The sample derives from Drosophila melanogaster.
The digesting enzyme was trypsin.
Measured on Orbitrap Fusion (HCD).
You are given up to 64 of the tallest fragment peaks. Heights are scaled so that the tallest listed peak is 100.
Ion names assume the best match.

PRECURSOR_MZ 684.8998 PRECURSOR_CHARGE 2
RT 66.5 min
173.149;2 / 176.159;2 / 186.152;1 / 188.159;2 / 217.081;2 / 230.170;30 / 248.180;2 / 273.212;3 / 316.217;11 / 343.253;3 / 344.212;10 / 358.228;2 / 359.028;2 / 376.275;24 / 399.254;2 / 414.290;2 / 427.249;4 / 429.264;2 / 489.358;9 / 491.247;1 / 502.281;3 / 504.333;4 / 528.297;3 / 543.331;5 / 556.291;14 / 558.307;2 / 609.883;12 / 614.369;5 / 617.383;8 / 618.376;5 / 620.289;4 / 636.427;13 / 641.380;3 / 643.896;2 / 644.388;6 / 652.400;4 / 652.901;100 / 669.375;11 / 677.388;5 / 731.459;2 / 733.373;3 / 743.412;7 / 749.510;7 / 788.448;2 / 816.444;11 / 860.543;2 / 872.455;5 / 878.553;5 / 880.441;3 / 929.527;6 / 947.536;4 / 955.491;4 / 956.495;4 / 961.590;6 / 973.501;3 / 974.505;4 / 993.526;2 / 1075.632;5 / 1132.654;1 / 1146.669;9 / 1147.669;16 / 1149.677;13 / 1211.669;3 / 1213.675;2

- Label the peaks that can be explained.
  - 230.17: intact tag
- 316.22: a1
- 344.21: b1
- 376.28: y1
- 427.25: b2-CH4SO
- 489.36: y2
- 491.25: b2
- 556.29: b3-CH4SO
- 620.29: b3
- 636.43: y3
- 652.90: prec-CH4SO++
- 669.38: b4-CH4SO
- 733.37: b4
- 749.51: y4
- 816.44: b5-CH4SO
- 860.54: y5-H2O
- 878.55: y5
- 880.44: b5
- 929.53: b6-CH4SO
- 961.59: y6-CH4SO
- 993.53: b6

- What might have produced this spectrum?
  [TMT6plex]-NM[Oxidation]EIFIK[TMT6plex]
Probability correct: 99%

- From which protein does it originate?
  Proline dehydrogenase 1, mitochondrial (slgA, Q04499), residues 272 to 278.

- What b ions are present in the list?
  b1, b2, b3, b4, b5 and b6.

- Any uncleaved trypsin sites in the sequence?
  Missed cleavages: none.